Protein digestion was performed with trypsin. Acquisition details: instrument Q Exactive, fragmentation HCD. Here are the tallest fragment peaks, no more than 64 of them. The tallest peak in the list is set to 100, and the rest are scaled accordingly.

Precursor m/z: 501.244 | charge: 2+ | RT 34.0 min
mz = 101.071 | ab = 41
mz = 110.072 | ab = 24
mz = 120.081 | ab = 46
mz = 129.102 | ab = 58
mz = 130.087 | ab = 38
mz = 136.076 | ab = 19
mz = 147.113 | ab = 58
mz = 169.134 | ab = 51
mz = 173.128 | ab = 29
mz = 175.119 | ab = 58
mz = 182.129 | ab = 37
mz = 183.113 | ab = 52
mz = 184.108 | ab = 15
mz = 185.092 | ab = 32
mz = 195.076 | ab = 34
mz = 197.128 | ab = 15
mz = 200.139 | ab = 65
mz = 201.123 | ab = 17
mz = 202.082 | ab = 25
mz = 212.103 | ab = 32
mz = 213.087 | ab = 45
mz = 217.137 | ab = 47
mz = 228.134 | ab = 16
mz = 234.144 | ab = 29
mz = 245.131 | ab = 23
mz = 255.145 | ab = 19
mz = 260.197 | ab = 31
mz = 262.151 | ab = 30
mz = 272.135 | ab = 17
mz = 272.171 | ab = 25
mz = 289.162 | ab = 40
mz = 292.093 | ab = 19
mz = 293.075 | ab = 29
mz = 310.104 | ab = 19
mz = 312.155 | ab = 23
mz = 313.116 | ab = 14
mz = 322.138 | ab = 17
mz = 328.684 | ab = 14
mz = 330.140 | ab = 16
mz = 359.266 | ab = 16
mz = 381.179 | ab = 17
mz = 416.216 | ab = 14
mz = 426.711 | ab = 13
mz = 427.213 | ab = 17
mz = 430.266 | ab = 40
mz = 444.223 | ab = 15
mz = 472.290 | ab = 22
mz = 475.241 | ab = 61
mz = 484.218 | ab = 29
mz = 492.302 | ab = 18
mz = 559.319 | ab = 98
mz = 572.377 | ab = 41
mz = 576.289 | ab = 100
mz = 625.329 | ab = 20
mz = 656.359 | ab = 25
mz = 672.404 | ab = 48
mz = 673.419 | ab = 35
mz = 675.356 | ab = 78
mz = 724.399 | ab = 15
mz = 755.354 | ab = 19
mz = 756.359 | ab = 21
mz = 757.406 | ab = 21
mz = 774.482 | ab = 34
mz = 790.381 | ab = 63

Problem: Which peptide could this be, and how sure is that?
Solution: NPDVTWNR
Chance of being right: 99%

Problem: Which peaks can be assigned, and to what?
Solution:
y(1) +R 175.12
y(2) +N 289.16
y(3) +W 475.24
y(4) +T 576.29
y(5) +V 675.36
y(6) +D 790.38
y(7)++ +P 444.22
b(2) +NP 212.10
y(2)-NH3 272.14
b(2)-NH3 195.08
b(3)-NH3 310.10
a(2) 184.11
int(PDV) 312.16

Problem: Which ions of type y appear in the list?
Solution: y1, y2, y3, y4, y5, y6 and y7.